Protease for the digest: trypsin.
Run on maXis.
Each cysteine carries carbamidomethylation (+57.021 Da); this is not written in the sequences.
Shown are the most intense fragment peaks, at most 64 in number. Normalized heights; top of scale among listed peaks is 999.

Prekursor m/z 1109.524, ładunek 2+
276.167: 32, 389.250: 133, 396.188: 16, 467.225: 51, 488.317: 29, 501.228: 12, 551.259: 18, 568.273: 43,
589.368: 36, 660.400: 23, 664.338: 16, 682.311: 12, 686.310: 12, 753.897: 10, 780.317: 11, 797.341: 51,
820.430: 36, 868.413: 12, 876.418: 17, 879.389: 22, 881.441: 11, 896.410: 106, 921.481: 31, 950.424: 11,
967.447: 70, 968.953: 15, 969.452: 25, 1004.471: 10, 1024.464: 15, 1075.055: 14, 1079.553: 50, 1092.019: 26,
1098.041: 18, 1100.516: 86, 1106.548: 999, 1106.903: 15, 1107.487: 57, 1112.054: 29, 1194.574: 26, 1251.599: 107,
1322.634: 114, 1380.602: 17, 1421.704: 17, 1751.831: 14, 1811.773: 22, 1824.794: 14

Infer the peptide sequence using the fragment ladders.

Neutral mass 2217.033 Da (precursor m/z 1109.524, 2+).

For the y series, read from the C-terminus and start from water plus a proton (19.018):
y2 276.167: +257.149 = possibly E + K, or R + T (order not shown)
y3 389.250: +113.083 = L/I
y4 488.317: +99.067 = V
y5 589.368: +101.051 = T
y6 660.400: +71.032 = A
y7 820.430: +160.030 = C(+57.02)
y8 921.481: +101.051 = T
y10 1079.553: +158.072 = possibly A + S, or G + T (order not shown)
y11 1194.574: +115.021 = D
y12 1251.599: +57.025 = G
y13 1322.634: +71.035 = A
y14 1421.704: +99.070 = V
y(n) 1751.831: +330.127 = a stretch that the mass alone does not identify
The last y ion falls 466.21 short of MH+, which corresponds to a stretch that the mass alone does not identify

b ladder as read from the N-terminus, with a proton (1.007) as the base:
b(n) 396.188: +395.181 = a stretch that the mass alone does not identify
b(n) 467.225: +71.037 = A
b(n) 568.273: +101.048 = T
b(n) 682.311: +114.038 = N
b(n) 797.341: +115.030 = D
b(n) 896.410: +99.069 = V
b(n) 967.447: +71.037 = A
b(n) 1024.464: +57.017 = G

Putting the steps together: [395.181 Da]ATNDVAGD[158.072 Da]TCATVL[257.149 Da]. This is not a full sequence. Mass does not tell L from I, so L stands for either.

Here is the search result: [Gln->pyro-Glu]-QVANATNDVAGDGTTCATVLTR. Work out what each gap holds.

395.181 = [Gln->pyro-Glu]-QVAN (calculated 395.180)
158.072 = GT (calculated 158.069)
257.149 = TR (calculated 257.149)
Whole peptide: calculated 2217.033 Da, measured 2217.033.

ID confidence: very strong, 99%
Fragment ions: 389.250 = y3; 1322.634 = y13; 1251.599 = y12; 896.410 = b9; 1100.516 = precursor-18(2+); 967.447 = b10; 797.341 = b8; 467.225 = b5; 1079.553 = y10; 568.273 = b6; 589.368 = y5; 820.430 = y7; 276.167 = y2; 921.481 = y8; 488.317 = y4; 1194.574 = y11; 969.452 = y19(2+) iso1; 660.400 = y6; 879.389 = b9-17; 1811.773 = b19-18; 1421.704 = y14; 876.418 = y17(2+); 1380.602 = b15-18; 396.188 = b4; 968.953 = y19(2+); 1024.464 = b11; 1751.831 = y17; 868.413 = a9; 682.311 = b7; 780.317 = b8-17; 950.424 = b10-17; 1004.471 = y20(2+)